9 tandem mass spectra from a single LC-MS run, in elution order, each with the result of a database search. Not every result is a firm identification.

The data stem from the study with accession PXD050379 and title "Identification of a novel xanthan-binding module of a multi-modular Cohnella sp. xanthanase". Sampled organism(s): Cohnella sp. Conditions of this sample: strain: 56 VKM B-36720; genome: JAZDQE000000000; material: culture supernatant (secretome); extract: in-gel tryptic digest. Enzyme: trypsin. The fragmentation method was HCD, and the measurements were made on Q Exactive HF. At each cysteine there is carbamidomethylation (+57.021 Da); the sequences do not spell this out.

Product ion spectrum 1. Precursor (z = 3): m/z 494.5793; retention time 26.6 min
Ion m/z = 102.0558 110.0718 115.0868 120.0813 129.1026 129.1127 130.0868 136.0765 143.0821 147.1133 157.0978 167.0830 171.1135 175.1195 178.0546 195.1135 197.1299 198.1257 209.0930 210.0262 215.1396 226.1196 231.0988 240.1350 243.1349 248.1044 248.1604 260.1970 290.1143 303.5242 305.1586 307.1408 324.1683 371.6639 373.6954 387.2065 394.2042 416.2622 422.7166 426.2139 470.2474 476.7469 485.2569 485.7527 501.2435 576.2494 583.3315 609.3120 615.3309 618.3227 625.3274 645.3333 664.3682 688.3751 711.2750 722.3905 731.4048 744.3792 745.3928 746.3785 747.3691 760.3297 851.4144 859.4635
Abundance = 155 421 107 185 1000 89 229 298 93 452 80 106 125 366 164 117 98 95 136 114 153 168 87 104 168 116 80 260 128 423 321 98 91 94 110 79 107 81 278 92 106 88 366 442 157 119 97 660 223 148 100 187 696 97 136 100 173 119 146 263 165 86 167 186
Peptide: no peptide assigned

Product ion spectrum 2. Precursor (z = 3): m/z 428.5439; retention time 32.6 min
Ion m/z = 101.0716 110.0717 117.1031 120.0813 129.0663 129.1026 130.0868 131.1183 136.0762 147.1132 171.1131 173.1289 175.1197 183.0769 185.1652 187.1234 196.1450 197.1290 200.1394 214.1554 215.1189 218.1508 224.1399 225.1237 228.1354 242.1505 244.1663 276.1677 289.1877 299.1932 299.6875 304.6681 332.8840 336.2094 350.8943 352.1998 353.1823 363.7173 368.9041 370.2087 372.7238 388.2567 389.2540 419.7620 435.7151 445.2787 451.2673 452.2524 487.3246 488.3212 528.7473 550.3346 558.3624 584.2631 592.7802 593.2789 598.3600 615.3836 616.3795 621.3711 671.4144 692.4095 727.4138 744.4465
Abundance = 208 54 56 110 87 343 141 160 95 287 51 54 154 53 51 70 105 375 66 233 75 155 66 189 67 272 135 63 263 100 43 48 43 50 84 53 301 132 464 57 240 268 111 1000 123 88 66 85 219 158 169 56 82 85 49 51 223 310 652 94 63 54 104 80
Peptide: VQADFDNYRR
ID confidence: 75%
Matched peaks: y1 at 175.1197 | y4++ at 304.6681 | y6++ at 435.7151 | y8++ at 528.7473 | y9++ at 592.7802 | b2 at 228.1354 | y9-NH3++ at 584.2631 | a2 at 200.1394 | imm. Q at 101.0716 | imm. F at 120.0813 | imm. Y at 136.0762 | y9++ M+1 at 593.2789
Likely co-fragmented peptide: QIQVVAAK/2 at m/z 428.77, with y1 at 147.1132 | y2 at 218.1508 | b2 at 242.1505 | y3 at 289.1877 | b3 at 370.2087 | y4 at 388.2567 | y5 at 487.3246 | y6 at 615.3836

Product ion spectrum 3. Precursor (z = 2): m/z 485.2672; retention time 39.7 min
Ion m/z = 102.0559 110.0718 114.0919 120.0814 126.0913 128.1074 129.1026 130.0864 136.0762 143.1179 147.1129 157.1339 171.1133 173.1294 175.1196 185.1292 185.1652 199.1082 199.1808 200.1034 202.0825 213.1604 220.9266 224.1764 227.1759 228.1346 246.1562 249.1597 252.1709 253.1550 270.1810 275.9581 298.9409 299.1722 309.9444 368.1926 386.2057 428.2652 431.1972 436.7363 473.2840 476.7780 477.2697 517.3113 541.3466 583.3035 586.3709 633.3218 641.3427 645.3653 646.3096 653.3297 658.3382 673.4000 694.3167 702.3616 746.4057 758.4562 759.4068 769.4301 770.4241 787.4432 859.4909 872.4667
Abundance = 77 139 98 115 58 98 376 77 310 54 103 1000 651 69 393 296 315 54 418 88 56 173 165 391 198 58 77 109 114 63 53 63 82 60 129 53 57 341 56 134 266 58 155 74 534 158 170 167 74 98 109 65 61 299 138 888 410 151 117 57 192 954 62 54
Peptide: unknown

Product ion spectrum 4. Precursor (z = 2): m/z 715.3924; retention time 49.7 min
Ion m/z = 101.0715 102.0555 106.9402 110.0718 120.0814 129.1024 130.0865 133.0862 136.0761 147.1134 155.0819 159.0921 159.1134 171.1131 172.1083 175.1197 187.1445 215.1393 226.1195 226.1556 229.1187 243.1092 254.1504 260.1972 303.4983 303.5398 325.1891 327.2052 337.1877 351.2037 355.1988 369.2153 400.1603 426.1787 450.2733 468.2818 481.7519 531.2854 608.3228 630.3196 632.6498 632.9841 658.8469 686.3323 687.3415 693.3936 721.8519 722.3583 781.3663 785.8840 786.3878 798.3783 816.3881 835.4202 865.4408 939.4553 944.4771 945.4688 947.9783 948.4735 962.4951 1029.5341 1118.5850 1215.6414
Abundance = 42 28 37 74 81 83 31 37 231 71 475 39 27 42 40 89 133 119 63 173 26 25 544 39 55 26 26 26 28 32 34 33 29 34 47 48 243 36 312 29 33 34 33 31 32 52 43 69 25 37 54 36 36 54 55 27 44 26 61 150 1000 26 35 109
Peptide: ITPGVPGDNAFTLK
ID confidence: 99%
Mods: none | Chemical formula: C65H104N16O20 | Calculated monoisotopic mass: 1428.7613 Da
Matched peaks: y1 at 147.1134 | y2 at 260.1972 | y6 at 693.3936 | y8 at 865.4408 | y9 at 962.4951 | y9++ at 481.7519 | y10++ at 531.2854 | y11 at 1118.5850 | y12 at 1215.6414 | y12++ at 608.3228 | y13++ at 658.8469 | b2 at 215.1393 | b4 at 369.2153 | b5 at 468.2818 | y1-H2O at 129.1024 | y1-NH3 at 130.0865 | y9-H2O at 944.4771 | y9-NH3 at 945.4688 | b4-H2O at 351.2037 | b5-H2O at 450.2733 | a2 at 187.1445 | int PG at 155.0819 | int PGV at 254.1504 | int TPGV at 355.1988 | imm. F at 120.0814

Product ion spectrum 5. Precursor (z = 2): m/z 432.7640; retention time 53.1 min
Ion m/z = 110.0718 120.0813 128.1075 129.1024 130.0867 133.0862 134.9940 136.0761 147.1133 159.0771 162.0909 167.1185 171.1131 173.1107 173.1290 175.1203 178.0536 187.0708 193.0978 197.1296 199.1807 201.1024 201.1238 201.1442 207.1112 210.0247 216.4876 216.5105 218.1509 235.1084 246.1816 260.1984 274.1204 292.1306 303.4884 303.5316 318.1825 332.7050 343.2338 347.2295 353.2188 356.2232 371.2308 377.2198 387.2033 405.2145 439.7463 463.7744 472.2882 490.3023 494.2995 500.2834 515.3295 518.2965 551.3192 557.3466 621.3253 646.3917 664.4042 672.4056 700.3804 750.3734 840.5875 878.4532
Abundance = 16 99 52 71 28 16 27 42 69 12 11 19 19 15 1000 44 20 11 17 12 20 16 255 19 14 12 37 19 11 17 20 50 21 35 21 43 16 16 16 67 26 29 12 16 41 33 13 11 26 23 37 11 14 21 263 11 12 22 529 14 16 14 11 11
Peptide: SIIGFSLK
ID confidence: 95%
Mods: none | Chemical formula: C41H69N9O11 | Calculated monoisotopic mass: 863.5117 Da
Matched peaks: y1 at 147.1133 | y2 at 260.1984 | y3 at 347.2295 | y4 at 494.2995 | y5 at 551.3192 | y6 at 664.4042 | y6++ at 332.7050 | b2 at 201.1238 | b4 at 371.2308 | b5 at 518.2965 | y1-H2O at 129.1024 | y1-NH3 at 130.0867 | y6-H2O at 646.3917 | b4-H2O at 353.2188 | b5-H2O at 500.2834 | a2 at 173.1290 | a4 at 343.2338 | a5 at 490.3023 | int IG at 171.1131 | int FS-CO at 207.1112 | int FS at 235.1084 | int GFS-H2O at 274.1204 | int GFS at 292.1306 | int IGF at 318.1825 | int IGFS at 405.2145 | imm. F at 120.0813

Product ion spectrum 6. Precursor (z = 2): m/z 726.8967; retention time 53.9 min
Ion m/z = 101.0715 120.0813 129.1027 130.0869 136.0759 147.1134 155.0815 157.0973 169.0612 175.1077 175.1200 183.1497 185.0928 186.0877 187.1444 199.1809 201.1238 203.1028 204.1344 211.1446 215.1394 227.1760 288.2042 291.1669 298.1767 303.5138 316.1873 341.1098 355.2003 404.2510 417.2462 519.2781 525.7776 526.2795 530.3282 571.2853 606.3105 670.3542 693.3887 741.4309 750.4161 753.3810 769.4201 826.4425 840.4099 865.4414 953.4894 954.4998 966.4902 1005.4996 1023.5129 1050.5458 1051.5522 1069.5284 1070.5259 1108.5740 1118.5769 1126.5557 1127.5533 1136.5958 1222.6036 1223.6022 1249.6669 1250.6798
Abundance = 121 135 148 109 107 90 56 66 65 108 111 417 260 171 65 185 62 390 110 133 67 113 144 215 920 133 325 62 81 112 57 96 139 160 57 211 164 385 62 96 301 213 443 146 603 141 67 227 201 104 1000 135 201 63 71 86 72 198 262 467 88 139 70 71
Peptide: unassigned

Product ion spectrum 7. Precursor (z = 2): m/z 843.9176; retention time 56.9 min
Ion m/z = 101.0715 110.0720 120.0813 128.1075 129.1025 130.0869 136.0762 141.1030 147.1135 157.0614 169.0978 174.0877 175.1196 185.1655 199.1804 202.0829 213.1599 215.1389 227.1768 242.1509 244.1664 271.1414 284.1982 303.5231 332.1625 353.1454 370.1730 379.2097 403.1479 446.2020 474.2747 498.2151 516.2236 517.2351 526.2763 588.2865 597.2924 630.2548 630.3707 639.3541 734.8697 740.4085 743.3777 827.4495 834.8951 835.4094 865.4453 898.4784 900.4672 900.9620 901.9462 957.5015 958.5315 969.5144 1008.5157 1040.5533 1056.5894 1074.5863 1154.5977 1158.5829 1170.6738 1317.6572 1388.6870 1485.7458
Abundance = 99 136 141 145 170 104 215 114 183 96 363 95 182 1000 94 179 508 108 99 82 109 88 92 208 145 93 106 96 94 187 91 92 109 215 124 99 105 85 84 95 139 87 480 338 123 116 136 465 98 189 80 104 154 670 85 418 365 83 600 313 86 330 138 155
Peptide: none found

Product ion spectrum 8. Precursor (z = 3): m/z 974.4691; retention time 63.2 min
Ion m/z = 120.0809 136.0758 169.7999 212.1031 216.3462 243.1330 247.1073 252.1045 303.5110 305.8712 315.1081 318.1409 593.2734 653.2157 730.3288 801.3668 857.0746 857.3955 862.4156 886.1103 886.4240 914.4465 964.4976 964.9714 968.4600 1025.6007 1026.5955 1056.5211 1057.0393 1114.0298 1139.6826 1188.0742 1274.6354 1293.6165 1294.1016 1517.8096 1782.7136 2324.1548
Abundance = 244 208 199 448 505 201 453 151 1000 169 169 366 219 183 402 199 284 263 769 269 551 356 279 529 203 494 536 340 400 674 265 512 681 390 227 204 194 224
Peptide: no reliable match

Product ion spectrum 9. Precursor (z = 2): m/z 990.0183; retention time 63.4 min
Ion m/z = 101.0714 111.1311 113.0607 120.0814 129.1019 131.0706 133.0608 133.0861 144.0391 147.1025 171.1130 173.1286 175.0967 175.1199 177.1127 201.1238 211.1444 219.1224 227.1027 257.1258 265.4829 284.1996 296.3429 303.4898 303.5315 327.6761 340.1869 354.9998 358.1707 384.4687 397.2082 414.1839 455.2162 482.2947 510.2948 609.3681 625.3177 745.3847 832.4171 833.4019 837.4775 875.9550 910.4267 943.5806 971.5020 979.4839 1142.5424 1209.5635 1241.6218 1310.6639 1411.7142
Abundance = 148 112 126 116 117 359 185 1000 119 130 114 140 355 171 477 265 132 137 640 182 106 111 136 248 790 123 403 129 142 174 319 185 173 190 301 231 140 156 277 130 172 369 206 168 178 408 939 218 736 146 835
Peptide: DIPEIGLVYFSEQDVVR
ID confidence: 99%
Mods: none | Chemical formula: C90H139N21O29 | Calculated monoisotopic mass: 1978.0048 Da
Matched peaks: y1 at 175.1199 | y6 at 745.3847 | y7 at 832.4171 | y8 at 979.4839 | y9 at 1142.5424 | y10 at 1241.6218 | y12 at 1411.7142 | y15++ at 875.9550 | b4 at 455.2162 | b6 at 625.3177 | b8 at 837.4775 | a2 at 201.1238 | int IGL at 284.1996 | int IPE at 340.1869 | int PEIG at 397.2082 | int PEIGL at 510.2948 | imm. Q at 101.0714 | imm. F at 120.0814